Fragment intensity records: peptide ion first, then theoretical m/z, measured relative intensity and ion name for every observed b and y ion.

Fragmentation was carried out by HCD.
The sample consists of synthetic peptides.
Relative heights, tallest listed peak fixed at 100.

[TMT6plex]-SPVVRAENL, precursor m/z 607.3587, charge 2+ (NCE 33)
(132.10 2%) [y1]
(246.14 13%) [y2]
(317.20 100%) [b1]
(375.19 1%) [y3]
(384.75 25%) [b5(2+)]
(420.27 6%) [b6(2+)]
(449.26 3%) [y8(2+)]
(484.79 65%) [b7(2+)]
(513.32 30%) [b3]
(541.81 43%) [b8(2+)]
(602.33 4%) [y5]
(612.39 26%) [b4]
(701.39 5%) [y6]
(800.46 3%) [y7]
(897.52 80%) [y8]

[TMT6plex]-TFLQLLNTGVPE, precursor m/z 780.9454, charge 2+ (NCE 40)
(148.06 2%) [y1]
(245.11 100%) [y2]
(331.22 7%) [b1]
(478.29 16%) [b2]
(591.37 26%) [b3]
(719.43 65%) [b4]
(832.51 43%) [b5]
(945.60 16%) [b6]
(1059.64 6%) [b7]
(1160.69 2%) [b8]
(1217.71 3%) [b9]

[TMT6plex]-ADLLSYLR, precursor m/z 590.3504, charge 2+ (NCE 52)
(175.12 55%) [y1]
(288.20 7%) [y2]
(301.21 12%) [b1]
(416.23 100%) [b2]
(451.27 4%) [y3]
(529.32 48%) [b3]
(538.30 4%) [y4]
(642.40 20%) [b4]
(651.38 2%) [y5]
(729.43 10%) [b5]
(764.47 9%) [y6]

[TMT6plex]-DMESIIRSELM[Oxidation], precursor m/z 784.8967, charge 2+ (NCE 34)
(166.05 26%) [y1]
(279.14 15%) [y2]
(345.20 85%) [b1]
(476.24 15%) [b2]
(537.79 38%) [b7(2+)]
(581.31 15%) [b8(2+)]
(605.28 41%) [b3]
(645.83 100%) [b9(2+)]
(651.31 3%) [y5]
(692.31 41%) [b4]
(702.37 41%) [b10(2+)]
(805.40 62%) [b5]
(918.48 26%) [b6]
(964.51 6%) [y8]
(1161.61 15%) [b8]
(1224.60 6%) [y10]

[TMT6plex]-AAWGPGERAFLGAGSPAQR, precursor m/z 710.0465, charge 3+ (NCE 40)
(175.12 100%) [y1]
(236.14 2%) [y4(2+)]
(301.21 57%) [b1]
(303.18 8%) [y2]
(372.24 71%) [b2]
(374.21 5%) [y3]
(471.27 31%) [y4]
(527.79 21%) [b8(2+)]
(558.32 48%) [b3]
(563.30 6%) [b9(2+)]
(615.35 91%) [b4]
(615.84 21%) [y12(2+)]
(636.84 14%) [b10(2+)]
(686.36 16%) [y7]
(693.38 9%) [b11(2+)]
(712.40 2%) [b5]
(721.89 28%) [b12(2+)]
(743.38 94%) [y8]
(757.40 26%) [y15(2+)]
(769.42 18%) [b6]
(785.91 66%) [y16(2+)]
(829.44 35%) [b15(2+)]
(856.46 43%) [y9]
(877.96 5%) [b16(2+)]
(878.95 16%) [y17(2+)]
(898.46 20%) [b7]
(913.48 8%) [b17(2+)]
(914.47 22%) [y18(2+)]
(977.51 18%) [b18(2+)]
(1003.53 34%) [y10]
(1074.57 43%) [y11]